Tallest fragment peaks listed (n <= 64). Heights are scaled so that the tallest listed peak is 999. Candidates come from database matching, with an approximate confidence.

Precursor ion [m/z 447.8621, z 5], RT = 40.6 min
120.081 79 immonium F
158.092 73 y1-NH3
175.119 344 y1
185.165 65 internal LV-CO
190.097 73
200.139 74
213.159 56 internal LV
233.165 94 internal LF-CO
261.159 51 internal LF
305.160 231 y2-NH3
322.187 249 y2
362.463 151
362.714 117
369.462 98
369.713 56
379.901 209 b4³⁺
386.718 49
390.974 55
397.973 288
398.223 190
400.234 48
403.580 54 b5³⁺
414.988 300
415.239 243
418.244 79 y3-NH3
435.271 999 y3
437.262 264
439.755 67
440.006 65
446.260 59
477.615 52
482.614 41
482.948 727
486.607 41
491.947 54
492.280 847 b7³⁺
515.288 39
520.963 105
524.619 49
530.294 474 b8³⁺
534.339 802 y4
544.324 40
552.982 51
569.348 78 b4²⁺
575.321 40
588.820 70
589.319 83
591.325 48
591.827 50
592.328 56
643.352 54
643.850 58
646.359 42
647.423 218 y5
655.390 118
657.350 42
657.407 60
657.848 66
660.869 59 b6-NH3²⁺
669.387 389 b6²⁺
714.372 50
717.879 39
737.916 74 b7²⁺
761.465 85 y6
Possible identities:
  [TMTpro]-K[TMTpro]REDAEHNLVLFR (0.99)
Elemental formula: C87[13C]14H165N25[15N]4O27 | Calculated monoisotopic mass: 2234.2781 Da | Taxon: Homo sapiens | Order not fixed by the main ion series: K1-D4

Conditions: The sample material stems from Homo sapiens. Recorded for this sample: strain: SK-N-BE(2)C; material: cells; medium: DMEM with 10% fetal bovine serum; mixed conditions: Regorafenib vs DMSO vehicle, DHODH shRNA knockdown vs LacZ control; fraction: fraction 7. Digestion protease: trypsin. The instrument was Orbitrap Fusion Lumos, and the fragmentation method was HCD.